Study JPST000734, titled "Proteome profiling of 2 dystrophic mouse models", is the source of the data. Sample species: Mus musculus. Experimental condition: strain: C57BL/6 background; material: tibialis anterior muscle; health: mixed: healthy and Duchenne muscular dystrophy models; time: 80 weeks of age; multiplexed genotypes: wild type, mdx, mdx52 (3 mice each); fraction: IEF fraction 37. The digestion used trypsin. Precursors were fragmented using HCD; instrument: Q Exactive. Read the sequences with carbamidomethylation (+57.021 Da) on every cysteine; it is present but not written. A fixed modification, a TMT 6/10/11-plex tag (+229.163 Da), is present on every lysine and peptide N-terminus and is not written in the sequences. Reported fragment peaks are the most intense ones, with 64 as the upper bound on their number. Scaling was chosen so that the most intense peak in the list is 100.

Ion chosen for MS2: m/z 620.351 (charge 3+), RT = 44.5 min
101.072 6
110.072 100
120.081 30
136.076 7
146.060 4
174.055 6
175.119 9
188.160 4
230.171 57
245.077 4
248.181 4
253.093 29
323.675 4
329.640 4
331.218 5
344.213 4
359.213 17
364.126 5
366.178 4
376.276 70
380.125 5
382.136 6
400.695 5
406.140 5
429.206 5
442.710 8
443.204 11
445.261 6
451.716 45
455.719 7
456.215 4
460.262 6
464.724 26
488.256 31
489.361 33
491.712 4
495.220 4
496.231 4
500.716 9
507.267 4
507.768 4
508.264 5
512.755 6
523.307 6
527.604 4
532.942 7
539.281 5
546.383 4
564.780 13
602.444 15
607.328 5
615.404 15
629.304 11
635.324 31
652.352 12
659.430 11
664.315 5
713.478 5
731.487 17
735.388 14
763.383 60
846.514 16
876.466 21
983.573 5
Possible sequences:
1. EEFQIHDELLK [99%]
Formula: C79[13C]8H137N17[15N]2O25 | Calculated mass: 1858.0242 Da | Cleavages seen: 10 of 10 | Neutral mass: 1858.031 Da | Residues whose order the peaks leave open: none
Peak assignments: 376.28 -> y1 +K; 489.36 -> y2 +L; 602.44 -> y3 +L; 731.49 -> y4 +E; 846.51 -> y5 +D; 983.57 -> y6 +H; 359.21 -> b1 +E; 488.26 -> b2 +E; 635.32 -> b3 +F; 763.38 -> b4 +Q; 876.47 -> b5 +I; 507.27 -> b6^2 +H; 564.78 -> b7^2 +D; 629.30 -> b8^2 +E; 713.48 -> y4-H2O; 331.22 -> a1; 460.26 -> a2; 607.33 -> a3; 735.39 -> a4; 245.08 -> int DE; 253.09 -> int HD; 364.13 -> int HDE-H2O; 366.18 -> int IHD; 382.14 -> int HDE; 495.22 -> int IHDE; 101.07 -> imm. Q; 110.07 -> imm. H; 120.08 -> imm. F; 230.17 -> intact tag; 507.77 -> b6^2 iso1